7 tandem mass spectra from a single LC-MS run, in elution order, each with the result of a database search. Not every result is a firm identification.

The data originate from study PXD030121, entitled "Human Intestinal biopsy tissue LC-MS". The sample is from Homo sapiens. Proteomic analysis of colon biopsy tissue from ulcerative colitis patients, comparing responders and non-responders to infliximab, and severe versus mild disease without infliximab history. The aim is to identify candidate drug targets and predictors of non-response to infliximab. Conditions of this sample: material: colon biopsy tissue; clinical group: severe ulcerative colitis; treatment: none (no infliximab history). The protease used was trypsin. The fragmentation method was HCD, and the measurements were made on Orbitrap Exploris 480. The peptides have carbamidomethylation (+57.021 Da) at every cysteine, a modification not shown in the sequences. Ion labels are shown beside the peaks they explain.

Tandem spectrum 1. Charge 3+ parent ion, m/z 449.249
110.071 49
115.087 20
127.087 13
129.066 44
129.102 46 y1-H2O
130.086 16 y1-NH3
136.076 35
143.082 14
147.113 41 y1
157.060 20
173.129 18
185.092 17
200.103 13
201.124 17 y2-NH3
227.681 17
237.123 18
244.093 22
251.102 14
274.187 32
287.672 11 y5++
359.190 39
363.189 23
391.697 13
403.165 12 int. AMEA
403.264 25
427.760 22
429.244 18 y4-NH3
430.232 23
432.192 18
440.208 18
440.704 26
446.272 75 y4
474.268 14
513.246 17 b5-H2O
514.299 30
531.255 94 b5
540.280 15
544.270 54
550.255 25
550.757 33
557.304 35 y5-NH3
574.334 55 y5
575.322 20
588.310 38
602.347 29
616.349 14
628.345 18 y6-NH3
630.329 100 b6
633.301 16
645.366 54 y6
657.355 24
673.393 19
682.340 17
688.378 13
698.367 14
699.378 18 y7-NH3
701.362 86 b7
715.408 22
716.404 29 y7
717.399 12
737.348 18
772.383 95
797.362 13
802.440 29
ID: KAMEAVAAQGK(+43.01)AK
Probability: 0.90
Chemical formula: C56H100N18O18S | Bond coverage: 6 of 12 | Measured neutral mass: 1344.725 Da

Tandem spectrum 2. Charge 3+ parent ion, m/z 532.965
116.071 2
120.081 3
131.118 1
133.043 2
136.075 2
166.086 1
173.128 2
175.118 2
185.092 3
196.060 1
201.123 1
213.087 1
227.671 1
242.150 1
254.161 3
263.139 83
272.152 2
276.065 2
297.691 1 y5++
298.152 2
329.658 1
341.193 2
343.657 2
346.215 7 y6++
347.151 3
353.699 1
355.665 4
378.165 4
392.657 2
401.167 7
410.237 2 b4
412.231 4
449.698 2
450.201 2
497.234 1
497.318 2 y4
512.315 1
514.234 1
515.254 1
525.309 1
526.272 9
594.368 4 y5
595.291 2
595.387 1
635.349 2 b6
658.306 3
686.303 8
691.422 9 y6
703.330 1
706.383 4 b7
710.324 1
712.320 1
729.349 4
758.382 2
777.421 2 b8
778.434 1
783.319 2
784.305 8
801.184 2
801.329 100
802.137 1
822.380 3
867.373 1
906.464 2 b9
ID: APLQPQAAEPPPRPK
Probability: 0.65
Close rivals: something else (confidence 0.35)
Measured neutral mass: 1595.873 Da

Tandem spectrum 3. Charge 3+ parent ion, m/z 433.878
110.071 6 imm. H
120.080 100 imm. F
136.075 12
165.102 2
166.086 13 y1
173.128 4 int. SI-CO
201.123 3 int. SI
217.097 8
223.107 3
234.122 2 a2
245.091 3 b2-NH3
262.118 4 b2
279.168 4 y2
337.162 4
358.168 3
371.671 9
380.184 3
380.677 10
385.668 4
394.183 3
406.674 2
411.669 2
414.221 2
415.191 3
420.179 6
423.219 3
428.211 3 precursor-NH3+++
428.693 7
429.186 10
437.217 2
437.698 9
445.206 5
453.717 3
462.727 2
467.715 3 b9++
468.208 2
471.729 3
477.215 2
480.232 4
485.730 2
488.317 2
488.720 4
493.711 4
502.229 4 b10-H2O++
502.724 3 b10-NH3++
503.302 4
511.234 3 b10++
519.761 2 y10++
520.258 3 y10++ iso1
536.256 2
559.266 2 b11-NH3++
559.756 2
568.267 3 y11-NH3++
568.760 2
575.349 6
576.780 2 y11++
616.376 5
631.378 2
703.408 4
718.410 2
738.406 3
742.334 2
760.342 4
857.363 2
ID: FNGGGHINHSIF
Probability: 0.65
Close rivals: something else (confidence 0.35)
Measured neutral mass: 1298.612 Da

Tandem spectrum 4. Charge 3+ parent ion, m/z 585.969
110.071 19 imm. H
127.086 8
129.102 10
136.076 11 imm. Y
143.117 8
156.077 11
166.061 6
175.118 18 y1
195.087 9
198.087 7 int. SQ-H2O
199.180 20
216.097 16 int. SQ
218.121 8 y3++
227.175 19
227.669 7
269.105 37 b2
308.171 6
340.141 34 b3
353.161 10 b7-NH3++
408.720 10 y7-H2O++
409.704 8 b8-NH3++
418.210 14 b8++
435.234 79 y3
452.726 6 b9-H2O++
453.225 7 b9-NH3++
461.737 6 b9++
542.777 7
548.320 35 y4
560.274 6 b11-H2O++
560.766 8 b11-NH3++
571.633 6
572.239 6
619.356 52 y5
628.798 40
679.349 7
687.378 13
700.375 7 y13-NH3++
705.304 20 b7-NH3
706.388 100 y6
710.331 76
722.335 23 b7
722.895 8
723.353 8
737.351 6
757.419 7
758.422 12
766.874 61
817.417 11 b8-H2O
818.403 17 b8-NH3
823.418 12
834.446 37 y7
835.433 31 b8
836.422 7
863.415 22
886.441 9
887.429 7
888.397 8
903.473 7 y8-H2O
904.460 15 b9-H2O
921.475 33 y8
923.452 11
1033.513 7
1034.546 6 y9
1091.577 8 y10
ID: MHAPGK(+43.01)GLSQSALPYR
Probability: 0.90
Chemical formula: C76H122N24O22S | Bond coverage: 11 of 15 | Measured neutral mass: 1754.885 Da

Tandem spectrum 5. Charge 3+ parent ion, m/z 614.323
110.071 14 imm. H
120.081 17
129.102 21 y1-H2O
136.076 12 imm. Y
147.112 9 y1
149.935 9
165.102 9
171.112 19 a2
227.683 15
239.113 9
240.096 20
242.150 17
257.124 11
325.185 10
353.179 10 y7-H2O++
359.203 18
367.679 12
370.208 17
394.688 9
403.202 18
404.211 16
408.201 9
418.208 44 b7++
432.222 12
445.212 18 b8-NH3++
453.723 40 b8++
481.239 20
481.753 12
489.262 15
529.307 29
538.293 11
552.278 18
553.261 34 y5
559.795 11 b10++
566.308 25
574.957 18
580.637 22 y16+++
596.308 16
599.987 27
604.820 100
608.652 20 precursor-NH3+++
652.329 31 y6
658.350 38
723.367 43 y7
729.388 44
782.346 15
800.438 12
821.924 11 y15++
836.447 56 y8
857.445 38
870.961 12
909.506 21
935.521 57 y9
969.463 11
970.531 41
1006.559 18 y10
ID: TPDK(+43.01)VNHAVLAVGYGEK
Probability: 0.60
Close rivals: (+43.01)-TPDKVNHAVLAVGYGEK (confidence 0.15); something else (confidence 0.25)
The fragments leave the site open.
Measured neutral mass: 1839.947 Da

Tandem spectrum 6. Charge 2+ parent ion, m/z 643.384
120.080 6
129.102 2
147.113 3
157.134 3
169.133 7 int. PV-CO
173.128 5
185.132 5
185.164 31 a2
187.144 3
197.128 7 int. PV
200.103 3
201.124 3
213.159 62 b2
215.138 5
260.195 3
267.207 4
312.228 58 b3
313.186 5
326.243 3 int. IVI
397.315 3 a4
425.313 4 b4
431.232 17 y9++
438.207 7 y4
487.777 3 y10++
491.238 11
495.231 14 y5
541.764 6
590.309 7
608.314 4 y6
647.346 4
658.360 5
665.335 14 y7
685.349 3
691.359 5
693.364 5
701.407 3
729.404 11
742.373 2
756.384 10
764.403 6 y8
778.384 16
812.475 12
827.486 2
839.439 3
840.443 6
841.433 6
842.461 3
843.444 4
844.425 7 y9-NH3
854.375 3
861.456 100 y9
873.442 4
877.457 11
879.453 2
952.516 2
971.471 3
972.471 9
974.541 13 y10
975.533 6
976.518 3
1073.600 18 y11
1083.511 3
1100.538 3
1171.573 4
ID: VIVIPVGIGPHAN
Probability: 0.99
Chemical formula: C60H100N16O15 | Bond coverage: 8 of 12 | Measured neutral mass: 1284.753 Da

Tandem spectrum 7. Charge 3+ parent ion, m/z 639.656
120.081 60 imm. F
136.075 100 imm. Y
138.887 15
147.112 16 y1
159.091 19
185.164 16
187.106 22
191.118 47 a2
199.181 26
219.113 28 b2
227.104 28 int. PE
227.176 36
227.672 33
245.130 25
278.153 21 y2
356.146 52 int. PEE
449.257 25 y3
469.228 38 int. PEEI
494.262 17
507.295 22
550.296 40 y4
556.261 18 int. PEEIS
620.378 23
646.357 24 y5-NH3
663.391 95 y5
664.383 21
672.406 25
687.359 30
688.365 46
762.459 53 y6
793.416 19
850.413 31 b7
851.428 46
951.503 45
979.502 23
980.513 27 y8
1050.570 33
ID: AFYPEEISSMVLTK(+43.01)MK
Probability: 0.90
Chemical formula: C86H137N19O26S2 | Bond coverage: 9 of 15 | Measured neutral mass: 1915.946 Da